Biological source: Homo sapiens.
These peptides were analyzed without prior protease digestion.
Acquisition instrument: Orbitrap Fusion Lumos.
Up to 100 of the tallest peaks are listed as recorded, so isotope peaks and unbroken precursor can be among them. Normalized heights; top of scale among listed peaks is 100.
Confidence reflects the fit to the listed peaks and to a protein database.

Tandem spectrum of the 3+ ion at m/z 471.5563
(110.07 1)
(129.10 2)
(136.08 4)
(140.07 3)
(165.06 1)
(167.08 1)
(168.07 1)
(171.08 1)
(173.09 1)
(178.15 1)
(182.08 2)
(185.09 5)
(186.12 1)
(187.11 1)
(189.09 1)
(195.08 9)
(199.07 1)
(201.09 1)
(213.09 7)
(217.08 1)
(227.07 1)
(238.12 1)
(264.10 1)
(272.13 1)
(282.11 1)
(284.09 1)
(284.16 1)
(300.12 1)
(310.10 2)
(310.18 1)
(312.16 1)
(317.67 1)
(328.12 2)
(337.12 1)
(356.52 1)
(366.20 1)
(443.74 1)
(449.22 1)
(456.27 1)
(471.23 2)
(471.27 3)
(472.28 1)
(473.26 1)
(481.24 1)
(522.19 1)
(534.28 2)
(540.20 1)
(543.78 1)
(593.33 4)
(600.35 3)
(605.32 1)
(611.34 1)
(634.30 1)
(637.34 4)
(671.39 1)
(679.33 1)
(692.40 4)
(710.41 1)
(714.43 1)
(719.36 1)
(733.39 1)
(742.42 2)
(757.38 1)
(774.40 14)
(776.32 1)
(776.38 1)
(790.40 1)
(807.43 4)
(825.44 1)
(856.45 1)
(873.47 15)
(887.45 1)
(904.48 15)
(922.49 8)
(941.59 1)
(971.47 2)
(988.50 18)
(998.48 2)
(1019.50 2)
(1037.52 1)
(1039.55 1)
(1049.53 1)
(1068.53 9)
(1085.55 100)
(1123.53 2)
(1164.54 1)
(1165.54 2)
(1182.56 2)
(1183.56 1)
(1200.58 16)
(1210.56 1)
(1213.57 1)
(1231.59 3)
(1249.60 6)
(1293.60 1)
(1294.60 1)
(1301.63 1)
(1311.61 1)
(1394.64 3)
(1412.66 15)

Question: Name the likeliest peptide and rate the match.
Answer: (pyro)-QTDPDVHRNGKY, probability 99%

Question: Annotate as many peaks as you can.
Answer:
y1 +Y	182.08
y2 +K	310.18
y4 +NG	481.24
y5 +R	637.34
y6 +H	774.40
y7 +V	873.47
y8 +D	988.50
y9 +P	1085.55
y10 +D	1200.58
y11 +T	1301.63
b2 +(pyro)-QT	213.09
b3 +D	328.12
b5 +PD	540.20
b7 +VH	776.32
b11	1231.59
y6-NH3	757.38
y7-NH3	856.45
y8-NH3	971.47
y9-NH3	1068.53
y9-H2O++	534.28
b2-H2O	195.08
b3-H2O	310.10
b5-H2O	522.19
b11-H2O	1213.57
a2	185.09
a3	300.12
prec	1412.66
internal-GK	186.12
internal-TD-CO	189.09
internal-TD-H2O	199.07
internal-TD	217.08
internal-PDV	312.16
internal-PDVH	449.22
internal-RNGK	456.27
internal-PDVHR	605.32
internal-PDVHRN	719.36
imm(H)	110.07
imm(Y)	136.08